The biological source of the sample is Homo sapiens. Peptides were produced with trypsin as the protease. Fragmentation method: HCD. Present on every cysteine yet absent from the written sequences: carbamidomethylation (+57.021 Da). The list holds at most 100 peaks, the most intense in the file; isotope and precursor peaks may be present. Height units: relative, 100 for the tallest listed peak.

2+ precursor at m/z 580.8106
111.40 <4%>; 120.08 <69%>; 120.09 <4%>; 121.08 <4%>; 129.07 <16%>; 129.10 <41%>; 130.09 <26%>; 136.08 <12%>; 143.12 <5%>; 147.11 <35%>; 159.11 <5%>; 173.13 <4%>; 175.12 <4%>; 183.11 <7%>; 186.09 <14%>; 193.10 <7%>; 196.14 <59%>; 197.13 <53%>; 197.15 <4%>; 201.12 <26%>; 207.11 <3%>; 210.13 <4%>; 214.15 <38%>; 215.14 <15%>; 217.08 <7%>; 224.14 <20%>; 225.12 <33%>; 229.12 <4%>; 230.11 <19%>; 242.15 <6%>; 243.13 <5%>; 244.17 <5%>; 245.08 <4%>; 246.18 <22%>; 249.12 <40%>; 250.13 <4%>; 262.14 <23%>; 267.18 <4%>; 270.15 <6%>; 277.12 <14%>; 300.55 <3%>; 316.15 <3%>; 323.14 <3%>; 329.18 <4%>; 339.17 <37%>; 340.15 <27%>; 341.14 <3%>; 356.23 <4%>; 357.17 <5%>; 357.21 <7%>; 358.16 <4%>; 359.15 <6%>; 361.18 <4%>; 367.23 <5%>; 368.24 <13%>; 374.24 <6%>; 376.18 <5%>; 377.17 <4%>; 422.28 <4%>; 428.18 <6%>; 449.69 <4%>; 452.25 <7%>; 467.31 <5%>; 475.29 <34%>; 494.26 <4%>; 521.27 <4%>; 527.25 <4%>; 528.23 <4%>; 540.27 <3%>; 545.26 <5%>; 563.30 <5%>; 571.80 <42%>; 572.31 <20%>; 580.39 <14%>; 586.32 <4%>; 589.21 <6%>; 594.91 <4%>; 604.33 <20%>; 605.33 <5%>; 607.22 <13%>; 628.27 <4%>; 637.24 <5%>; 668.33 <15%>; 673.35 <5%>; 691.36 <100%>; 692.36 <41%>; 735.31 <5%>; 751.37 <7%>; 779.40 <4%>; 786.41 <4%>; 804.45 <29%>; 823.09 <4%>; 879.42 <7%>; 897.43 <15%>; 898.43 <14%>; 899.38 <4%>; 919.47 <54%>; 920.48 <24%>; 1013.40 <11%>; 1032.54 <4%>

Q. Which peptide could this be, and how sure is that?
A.
* QLN[Deamidated]LSETQVK, probability 99%

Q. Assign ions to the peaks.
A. 691.36 = y(6) | 919.47 = y(8) | 571.80 = precursor-H2O++ | 129.10 = y(1)-H2O | 692.36 = y(6) iso1 | 214.15 = a(2) | 339.17 = b(3)-H2O | 147.11 = y(1) | 475.29 = y(4) | 225.12 = b(2)-NH3 | 804.45 = y(7) | 340.15 = b(3)-NH3 | 130.09 = y(1)-NH3 | 201.12 = internal LS | 246.18 = y(2) | 604.33 = y(5) | 572.31 = precursor-H2O++ iso1 | 224.14 = b(2)-H2O | 230.11 = internal TQ | 668.33 = b(6)-H2O | 897.43 = b(8)-H2O | 452.25 = b(4)-H2O | 217.08 = internal SE | 183.11 = internal LS-H2O | 357.21 = y(3)-NH3 | 374.24 = y(3) | 359.15 = internal ETQ | 242.15 = b(2) | 605.33 = y(5) iso1 | 357.17 = b(3) | 673.35 = y(6)-H2O | 586.32 = y(5)-H2O | 329.18 = a(3) | 229.12 = internal LN[Deamidated] | 356.23 = y(3)-H2O | 173.13 = internal LS-CO | 540.27 = b(5)-NH3 | 341.14 = internal ETQ-H2O | 316.15 = internal N[Deamidated]LS